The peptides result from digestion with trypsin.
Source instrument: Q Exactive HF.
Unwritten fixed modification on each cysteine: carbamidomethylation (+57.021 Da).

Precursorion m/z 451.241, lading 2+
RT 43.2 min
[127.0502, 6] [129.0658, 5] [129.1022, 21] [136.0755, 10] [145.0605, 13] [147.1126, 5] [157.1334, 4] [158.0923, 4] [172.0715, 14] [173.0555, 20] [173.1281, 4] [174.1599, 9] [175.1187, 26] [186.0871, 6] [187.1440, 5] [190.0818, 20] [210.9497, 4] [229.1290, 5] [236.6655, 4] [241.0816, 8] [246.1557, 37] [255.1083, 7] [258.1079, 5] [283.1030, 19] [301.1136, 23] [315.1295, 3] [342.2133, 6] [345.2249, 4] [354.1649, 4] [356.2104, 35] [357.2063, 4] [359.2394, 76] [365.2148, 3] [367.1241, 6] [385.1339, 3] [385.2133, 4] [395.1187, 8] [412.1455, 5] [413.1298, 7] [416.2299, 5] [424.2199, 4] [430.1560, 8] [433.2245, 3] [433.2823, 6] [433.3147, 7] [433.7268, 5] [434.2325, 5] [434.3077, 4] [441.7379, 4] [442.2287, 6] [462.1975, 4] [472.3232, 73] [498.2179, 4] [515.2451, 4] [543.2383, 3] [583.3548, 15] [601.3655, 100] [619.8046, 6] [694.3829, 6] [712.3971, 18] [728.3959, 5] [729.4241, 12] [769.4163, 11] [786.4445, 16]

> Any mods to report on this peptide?
Yes, the peptide has deamidation on N1.

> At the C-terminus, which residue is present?
Residue: arginine (R).

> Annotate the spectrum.
* 175.1187 = y1
* 246.1557 = y2
* 359.2394 = y3
* 472.3232 = y4
* 236.6655 = y4++
* 601.3655 = y5
* 729.4241 = y6
* 365.2148 = y6++
* 786.4445 = y7
* 173.0555 = b2
* 301.1136 = b3
* 430.1560 = b4
* 543.2383 = b5
* 158.0923 = y1-NH3
* 229.1290 = y2-NH3
* 342.2133 = y3-NH3
* 583.3548 = y5-H2O
* 712.3971 = y6-NH3
* 356.2104 = y6-H2O++
* 769.4163 = y7-NH3
* 385.2133 = y7-NH3++
* 283.1030 = b3-H2O
* 412.1455 = b4-H2O
* 413.1298 = b4-NH3
* 145.0605 = a2
* 515.2451 = a5
* 186.0871 = int GQ
* 258.1079 = int QE
* 315.1295 = int GQE

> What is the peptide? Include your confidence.
N[Deamidated]GQEILAR 99%